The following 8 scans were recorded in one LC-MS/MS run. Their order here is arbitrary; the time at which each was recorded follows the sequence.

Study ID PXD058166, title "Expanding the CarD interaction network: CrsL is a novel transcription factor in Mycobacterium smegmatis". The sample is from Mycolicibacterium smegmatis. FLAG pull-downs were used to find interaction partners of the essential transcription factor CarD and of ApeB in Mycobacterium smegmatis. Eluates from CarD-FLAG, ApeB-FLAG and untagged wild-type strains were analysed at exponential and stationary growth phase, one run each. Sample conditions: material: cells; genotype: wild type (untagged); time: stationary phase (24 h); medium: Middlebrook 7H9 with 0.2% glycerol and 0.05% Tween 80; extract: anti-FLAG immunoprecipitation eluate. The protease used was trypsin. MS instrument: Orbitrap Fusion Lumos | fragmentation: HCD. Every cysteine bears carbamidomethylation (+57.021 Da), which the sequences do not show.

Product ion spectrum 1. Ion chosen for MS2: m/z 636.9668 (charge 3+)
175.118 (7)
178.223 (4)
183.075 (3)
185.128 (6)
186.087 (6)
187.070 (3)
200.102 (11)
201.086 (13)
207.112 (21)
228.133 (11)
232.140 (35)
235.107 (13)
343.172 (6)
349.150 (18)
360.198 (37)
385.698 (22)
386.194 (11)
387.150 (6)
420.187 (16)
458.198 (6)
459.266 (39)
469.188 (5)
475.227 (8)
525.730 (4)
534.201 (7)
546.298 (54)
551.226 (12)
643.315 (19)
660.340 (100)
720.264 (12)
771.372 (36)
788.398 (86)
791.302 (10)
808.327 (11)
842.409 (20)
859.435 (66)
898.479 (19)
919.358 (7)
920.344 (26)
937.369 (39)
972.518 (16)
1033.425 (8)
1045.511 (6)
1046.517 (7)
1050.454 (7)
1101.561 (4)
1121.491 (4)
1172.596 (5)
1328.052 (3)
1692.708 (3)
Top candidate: YANAMGEAELAQNSVQGR (0.99)
Matched peaks: y(6) = 660.340 | y(7) = 788.398 | y(8) = 859.435 | y(5) = 546.298 | y(4) = 459.266 | b(9) = 937.369 | y(3) = 360.198 | y(7)-17 = 771.372 | y(2) = 232.140 | b(9)-17 = 920.344 | y(7)-18(2+) = 385.698 | a(2) = 207.112 | y(8)-17 = 842.409 | y(6)-17 = 643.315 | b(3) = 349.150 | y(9) = 972.518 | b(4) = 420.187 | int(EA) = 201.086 | b(2) = 235.107 | b(5) = 551.226 | b(7)-17 = 720.264 | int(VQ) = 228.133 | int(AQ) = 200.102 | b(8) = 808.327 | y(7)-17(2+) = 386.194 | b(8)-17 = 791.302 | b(10)-17 = 1033.425 | b(9)-18 = 919.358 | b(10) = 1050.454 | b(5)-17 = 534.201 | y(1) = 175.118 | int(GEAE) = 387.150 | y(3)-17 = 343.172 | int(LA) = 185.128 | int(AN) = 186.087 | y(11) = 1172.596 | b(11) = 1121.491 | y(10) = 1101.561 | int(GE) = 187.070 | int(EA-18) = 183.075
Elution time: 34.0 minutes

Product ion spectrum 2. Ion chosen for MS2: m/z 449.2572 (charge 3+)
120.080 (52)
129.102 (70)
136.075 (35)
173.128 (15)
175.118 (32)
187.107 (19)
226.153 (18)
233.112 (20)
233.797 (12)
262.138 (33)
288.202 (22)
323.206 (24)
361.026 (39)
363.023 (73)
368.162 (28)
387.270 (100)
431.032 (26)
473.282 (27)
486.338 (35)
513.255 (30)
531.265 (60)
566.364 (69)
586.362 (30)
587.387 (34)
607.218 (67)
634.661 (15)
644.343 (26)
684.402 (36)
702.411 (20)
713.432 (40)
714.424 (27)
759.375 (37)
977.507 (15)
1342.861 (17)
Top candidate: RWSTLDTVVLR (0.99)
Matched peaks: y(3) = 387.270 | b(4) = 531.265 | b(6) = 759.375 | y(6)-18 = 684.402 | y(4) = 486.338 | y(5) = 587.387 | y(1) = 175.118 | b(4)-18 = 513.255 | b(5) = 644.343 | y(2) = 288.202 | y(6) = 702.411
Elution time: 38.6 minutes

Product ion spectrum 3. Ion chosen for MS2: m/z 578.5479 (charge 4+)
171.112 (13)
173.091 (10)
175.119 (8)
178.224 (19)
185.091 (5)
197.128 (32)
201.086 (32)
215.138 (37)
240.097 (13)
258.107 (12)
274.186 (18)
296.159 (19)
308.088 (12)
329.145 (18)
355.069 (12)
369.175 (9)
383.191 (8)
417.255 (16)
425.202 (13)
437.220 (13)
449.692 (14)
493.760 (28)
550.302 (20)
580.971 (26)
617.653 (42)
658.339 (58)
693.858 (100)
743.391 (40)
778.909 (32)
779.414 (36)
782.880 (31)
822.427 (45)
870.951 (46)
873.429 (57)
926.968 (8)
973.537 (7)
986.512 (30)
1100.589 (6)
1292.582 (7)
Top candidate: EIAEQPSAVADTLLGHFDKNR (0.99)
Matched peaks: y(12)(2+) = 693.858 | y(11)(2+) = 658.339 | y(7) = 873.429 | y(16)(2+) = 870.951 | y(15)(2+) = 822.427 | y(13)(2+) = 743.391 | a(2) = 215.138 | y(14)(2+) iso1 = 779.414 | int(AE) = 201.086 | y(14)(2+) = 778.909 | y(8) = 986.512 | y(8)(2+) = 493.760 | y(16)(3+) = 580.971 | y(9)(2+) = 550.302 | b(3)-18 = 296.159 | int(AEQ) = 329.145 | y(3) = 417.255 | b(4)-18 = 425.202 | int(EQ-18) = 240.097 | y(7)(2+) = 437.220 | int(AV) = 171.112 | int(EQ) = 258.107 | int(AE-28) = 173.091 | y(1) = 175.119 | int(PS) = 185.091
Elution time: 48.4 minutes

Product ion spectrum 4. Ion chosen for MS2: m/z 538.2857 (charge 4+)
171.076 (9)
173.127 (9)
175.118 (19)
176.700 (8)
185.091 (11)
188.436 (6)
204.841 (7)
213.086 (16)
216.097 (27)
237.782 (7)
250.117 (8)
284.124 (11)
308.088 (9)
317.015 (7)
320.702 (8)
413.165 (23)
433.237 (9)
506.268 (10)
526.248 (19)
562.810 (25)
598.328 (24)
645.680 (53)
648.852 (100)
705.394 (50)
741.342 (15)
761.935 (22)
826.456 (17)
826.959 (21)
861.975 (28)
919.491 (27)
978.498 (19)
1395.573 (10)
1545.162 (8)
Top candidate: TNPDAELITAISHREVIDR (0.99)
Matched peaks: y(11)(2+) = 648.852 | y(17)(3+) = 645.680 | y(12)(2+) = 705.394 | y(15)(2+) = 861.975 | y(16)(2+) = 919.491 | b(2) = 216.097 | y(9)(2+) = 562.810 | y(10)(2+) = 598.328 | int(PDAE) = 413.165 | y(13)(2+) = 761.935 | y(14)(2+) iso1 = 826.959 | y(1) = 175.118 | int(PDAEL) = 526.248 | y(14)(2+) = 826.456 | int(PD) = 213.086 | b(7) = 741.342 | int(PDA) = 284.124 | int(PD-28) = 185.091 | y(8)(2+) = 506.268
Elution time: 41.5 minutes

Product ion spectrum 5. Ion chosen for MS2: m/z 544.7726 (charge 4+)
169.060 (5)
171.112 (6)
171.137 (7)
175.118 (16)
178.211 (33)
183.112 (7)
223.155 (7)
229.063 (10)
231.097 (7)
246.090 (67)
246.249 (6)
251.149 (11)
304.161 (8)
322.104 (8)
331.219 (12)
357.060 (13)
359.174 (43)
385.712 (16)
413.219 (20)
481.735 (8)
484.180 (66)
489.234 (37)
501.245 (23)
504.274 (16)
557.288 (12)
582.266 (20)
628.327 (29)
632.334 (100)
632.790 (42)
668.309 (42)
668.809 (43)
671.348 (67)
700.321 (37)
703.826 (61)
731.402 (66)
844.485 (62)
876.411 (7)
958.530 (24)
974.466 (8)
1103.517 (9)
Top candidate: HISYVAVAATADSLTDDDRR (0.99)
Matched peaks: b(6) = 671.348 | y(13)(2+) = 703.826 | y(12)(2+) iso1 = 668.809 | y(11)(2+) = 632.790 | y(12)(2+) = 668.309 | y(8)(2+) = 489.234 | b(4) = 501.245 | y(10)(2+) = 582.266 | b(7)(2+) = 385.712 | y(1) = 175.118 | y(2) = 331.219 | b(2) = 251.149 | a(2) = 223.155
Apparently also in the isolation window: MNLVQSIER/2 at m/z 545.29, with b(2) = 246.090 | y(2) = 304.161 | b(3) = 359.174 | y(4) = 504.274 | y(5) = 632.334 | y(6) = 731.402 | y(7) = 844.485 | y(8) = 958.530
Elution time: 36.0 minutes

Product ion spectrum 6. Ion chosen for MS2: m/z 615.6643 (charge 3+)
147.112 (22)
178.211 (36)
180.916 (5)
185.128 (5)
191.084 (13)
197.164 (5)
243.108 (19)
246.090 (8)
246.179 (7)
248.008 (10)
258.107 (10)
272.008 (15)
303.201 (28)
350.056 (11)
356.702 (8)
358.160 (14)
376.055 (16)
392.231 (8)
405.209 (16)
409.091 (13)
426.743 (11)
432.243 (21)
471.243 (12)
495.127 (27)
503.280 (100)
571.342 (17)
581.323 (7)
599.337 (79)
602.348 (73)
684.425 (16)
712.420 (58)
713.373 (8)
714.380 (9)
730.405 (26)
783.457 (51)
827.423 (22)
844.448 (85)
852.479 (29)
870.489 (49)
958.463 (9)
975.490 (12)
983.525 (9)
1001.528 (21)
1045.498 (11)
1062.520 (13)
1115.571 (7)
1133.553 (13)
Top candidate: KIDEIIASMNQVAEGVK (0.99)
Matched peaks: y(5) = 503.280 | y(8) = 844.448 | b(5) = 599.337 | y(6) = 602.348 | b(6) = 712.420 | b(7) = 783.457 | b(8) = 870.489 | b(8)-18 = 852.479 | y(3) = 303.201 | y(7) = 730.405 | y(1) = 147.112 | y(8)-17 = 827.423 | y(4) = 432.243 | b(9) = 1001.528 | int(NQ) = 243.108 | a(5) = 571.342 | a(6) = 684.425 | int(IDE) = 358.160 | y(11) = 1133.553 | y(10) = 1062.520 | y(9) = 975.490 | int(IDEI) = 471.243 | b(8)-18(2+) = 426.743 | y(10)-17 = 1045.498 | int(AEG) = 258.107 | y(9)-17 = 958.463 | b(9)-18 = 983.525 | y(7)-17 = 713.373 | b(7)(2+) = 392.231 | int(MN) = 246.090 | y(7)-18(2+) = 356.702 | b(10) = 1115.571 | y(2) = 246.179 | b(5)-18 = 581.323 | int(IA) = 185.128
Elution time: 49.8 minutes

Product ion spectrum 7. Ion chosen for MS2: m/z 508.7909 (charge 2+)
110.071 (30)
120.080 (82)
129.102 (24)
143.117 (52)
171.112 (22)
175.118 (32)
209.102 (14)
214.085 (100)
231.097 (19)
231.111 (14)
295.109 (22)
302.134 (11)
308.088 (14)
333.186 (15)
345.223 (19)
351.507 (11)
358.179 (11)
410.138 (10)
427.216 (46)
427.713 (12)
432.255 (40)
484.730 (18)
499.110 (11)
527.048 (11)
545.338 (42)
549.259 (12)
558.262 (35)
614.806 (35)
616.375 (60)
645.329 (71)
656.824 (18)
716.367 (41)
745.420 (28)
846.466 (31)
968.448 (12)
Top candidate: GITEALVSAR (0.99)
Matched peaks: y(6) = 616.375 | a(2) = 143.117 | y(5) = 545.338 | y(4) = 432.255 | y(1) = 175.118 | y(8) = 846.466 | y(7) = 745.420 | b(2) = 171.112 | y(3) = 333.186 | int(TEA) = 302.134
Apparently also in the isolation window: FM[Oxidation]IFDHAGNEVAR/3 at m/z 508.24, with b(2) = 295.109 | y(3) = 345.223 | y(6) = 645.329 | y(7) = 716.367 | y(9) = 968.448
Elution time: 32.4 minutes

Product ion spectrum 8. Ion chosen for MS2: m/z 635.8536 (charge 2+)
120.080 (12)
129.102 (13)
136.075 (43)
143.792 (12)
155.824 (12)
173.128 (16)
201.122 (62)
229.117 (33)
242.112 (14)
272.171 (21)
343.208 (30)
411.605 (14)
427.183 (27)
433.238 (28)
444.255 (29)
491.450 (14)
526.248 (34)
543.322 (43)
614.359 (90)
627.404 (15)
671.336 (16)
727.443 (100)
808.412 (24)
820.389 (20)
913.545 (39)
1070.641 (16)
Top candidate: DLESVLAVTAPR (0.99)
Matched peaks: y(7) = 727.443 | y(6) = 614.359 | a(2) = 201.122 | y(5) = 543.322 | y(9) = 913.545 | b(5)-18 = 526.248 | b(2) = 229.117 | y(3) = 343.208 | y(4) = 444.255 | b(4)-18 = 427.183 | y(2) = 272.171
Elution time: 55.1 minutes